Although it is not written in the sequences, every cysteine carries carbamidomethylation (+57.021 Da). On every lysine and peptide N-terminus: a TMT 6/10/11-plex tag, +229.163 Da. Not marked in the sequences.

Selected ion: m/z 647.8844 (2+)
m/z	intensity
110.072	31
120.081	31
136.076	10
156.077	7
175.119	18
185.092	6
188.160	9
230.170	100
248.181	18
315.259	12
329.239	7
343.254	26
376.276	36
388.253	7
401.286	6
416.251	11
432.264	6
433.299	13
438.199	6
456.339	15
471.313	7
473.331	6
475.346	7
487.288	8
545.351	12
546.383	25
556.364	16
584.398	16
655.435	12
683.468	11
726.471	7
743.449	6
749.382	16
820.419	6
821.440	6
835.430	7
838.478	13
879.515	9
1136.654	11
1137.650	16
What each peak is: 120.081 immonium F, 230.170 cleaved tag, 376.276 y1, 388.253 a1, 416.251 b1, 475.346 y2, 487.288 b2, 546.383 y3, 749.382 b4, 820.419 b5, 879.515 y6
Candidate: WAFDAVK [very strong]
Calculated monoisotopic mass: 1293.7487 Da; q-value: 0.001; Order not shown by the fragments: F3-D4

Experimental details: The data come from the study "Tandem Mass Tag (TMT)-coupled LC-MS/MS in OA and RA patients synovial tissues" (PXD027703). Origin (species): Homo sapiens. Recorded for this sample: run type: fraction series; material: synovial tissue; mixed groups: rheumatoid arthritis pools and osteoarthritis pools; extract: high pH reversed-phase peptide fraction. The enzyme used for digestion was trypsin. Fragmentation was carried out by HCD, with Q Exactive as the instrument.